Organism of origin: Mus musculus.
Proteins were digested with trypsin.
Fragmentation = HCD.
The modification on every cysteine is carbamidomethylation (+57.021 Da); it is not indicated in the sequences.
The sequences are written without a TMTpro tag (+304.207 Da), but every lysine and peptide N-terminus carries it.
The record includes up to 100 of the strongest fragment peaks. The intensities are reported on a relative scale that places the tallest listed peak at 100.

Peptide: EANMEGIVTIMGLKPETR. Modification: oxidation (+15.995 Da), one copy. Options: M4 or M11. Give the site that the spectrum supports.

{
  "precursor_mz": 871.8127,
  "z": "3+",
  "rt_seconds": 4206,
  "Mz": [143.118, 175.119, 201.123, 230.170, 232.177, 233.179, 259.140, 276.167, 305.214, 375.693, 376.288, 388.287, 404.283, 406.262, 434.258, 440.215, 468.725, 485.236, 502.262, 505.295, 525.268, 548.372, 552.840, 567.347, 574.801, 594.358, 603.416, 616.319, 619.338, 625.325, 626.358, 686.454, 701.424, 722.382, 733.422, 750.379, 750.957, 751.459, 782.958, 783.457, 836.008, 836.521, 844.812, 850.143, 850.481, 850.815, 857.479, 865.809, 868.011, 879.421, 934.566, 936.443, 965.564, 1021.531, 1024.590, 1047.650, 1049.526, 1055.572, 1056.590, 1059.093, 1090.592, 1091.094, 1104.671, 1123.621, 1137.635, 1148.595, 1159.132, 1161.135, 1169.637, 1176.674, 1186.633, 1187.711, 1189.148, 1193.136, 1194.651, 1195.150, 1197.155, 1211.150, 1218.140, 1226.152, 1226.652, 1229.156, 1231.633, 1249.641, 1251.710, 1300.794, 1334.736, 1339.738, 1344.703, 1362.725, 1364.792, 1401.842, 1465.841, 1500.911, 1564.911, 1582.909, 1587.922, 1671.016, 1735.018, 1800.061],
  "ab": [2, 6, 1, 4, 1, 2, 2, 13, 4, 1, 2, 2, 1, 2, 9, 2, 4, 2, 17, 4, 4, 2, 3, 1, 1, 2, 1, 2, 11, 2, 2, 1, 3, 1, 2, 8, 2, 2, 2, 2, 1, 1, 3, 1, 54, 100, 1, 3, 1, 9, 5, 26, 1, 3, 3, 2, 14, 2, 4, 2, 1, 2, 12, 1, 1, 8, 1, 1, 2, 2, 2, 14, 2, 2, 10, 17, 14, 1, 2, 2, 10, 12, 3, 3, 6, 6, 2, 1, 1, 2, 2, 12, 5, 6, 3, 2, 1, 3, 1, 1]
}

Site = M11; peptide = EANMEGIVTIM[Oxidation]GLKPETR. Supporting ion data: b5 at 879.421, b6 at 936.443 and b7 at 1049.526. Fit: M11, not M4.

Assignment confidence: 99%
Assigned peaks:
mz,ion
850.815,prec-CH4SO^3+i
850.481,prec-CH4SO^3
936.443,b6
502.262,y4
1049.526,b7
1187.711,y8-CH4SO
276.167,y2
1104.671,y7
1401.842,y10-CH4SO
619.338,b3
879.421,b5
434.258,b1
750.379,b4
1148.595,b8
175.119,y1
1500.911,y11-CH4SO
1300.794,y9-CH4SO
1251.710,y8
934.566,y5
1465.841,y10
505.295,b2
1056.590,b14^2
305.214,cleaved tag
1021.531,a7
1564.911,y11
1671.016,y13-CH4SO
552.840,y7^2
1249.641,b9
1231.633,b9-H2O
701.424,y10-CH4SO^2
865.809,prec-H2O^3
733.422,y10^2
485.236,y4-NH3
1364.792,y9
1047.650,y6
1334.736,a10
751.459,y11-CH4SO^2+i
594.358,y8-CH4SO^2
1091.094,y17^2+i
750.957,y11-CH4SO^2
406.262,a1
783.457,y11^2+i
626.358,y8^2
259.140,y2-NH3
1169.637,b16^2
782.958,y11^2
1362.725,b10
1800.061,y14-CH4SO
1735.018,y13
722.382,a4
603.416,int. GLK
868.011,y13^2
836.008,y13-CH4SO^2
1211.150,b17-H2O^2
1090.592,y17^2